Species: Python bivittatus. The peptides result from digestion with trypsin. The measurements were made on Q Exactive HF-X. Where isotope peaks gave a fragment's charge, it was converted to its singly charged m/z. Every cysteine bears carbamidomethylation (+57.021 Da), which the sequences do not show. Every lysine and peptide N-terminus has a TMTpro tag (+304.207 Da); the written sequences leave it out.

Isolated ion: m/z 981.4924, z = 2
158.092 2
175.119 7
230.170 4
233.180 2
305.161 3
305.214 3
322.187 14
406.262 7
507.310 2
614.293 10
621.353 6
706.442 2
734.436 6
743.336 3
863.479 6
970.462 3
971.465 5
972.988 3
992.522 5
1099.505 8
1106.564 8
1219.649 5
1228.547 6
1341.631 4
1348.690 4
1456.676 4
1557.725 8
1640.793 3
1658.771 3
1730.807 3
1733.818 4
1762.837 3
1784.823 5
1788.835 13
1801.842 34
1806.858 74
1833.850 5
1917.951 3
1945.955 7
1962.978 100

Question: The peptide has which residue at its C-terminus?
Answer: R = arginine.

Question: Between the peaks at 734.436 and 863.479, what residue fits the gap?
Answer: The match is glutamate (E): gap 129.043, residue mass 129.043.

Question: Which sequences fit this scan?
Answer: TTNLEENIEYEFR (prob. 99%)

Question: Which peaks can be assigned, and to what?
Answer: y1-NH3 158.092, y1 175.119, y2-NH3 305.161, intact tag 305.214, y2 322.187, b1 406.262, b2 507.310, y4 614.293, b3 621.353, a4 706.442, b4 734.436, y5 743.336, b5 863.479, y7 970.462, parent-NH3^2 972.988, b6 992.522, y8 1099.505, b7 1106.564, b8 1219.649, y9 1228.547, y10 1341.631, b9 1348.690, b11 1640.793

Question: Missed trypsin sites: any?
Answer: Zero.

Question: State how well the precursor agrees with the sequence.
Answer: A theoretical m/z of 981.4924 puts the error at 0.0 ppm.

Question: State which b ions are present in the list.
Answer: b1, b2, b3, b4, b5, b6, b7, b8, b9 and b11.

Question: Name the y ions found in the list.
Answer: y1, y2, y4, y5, y7, y8, y9 and y10.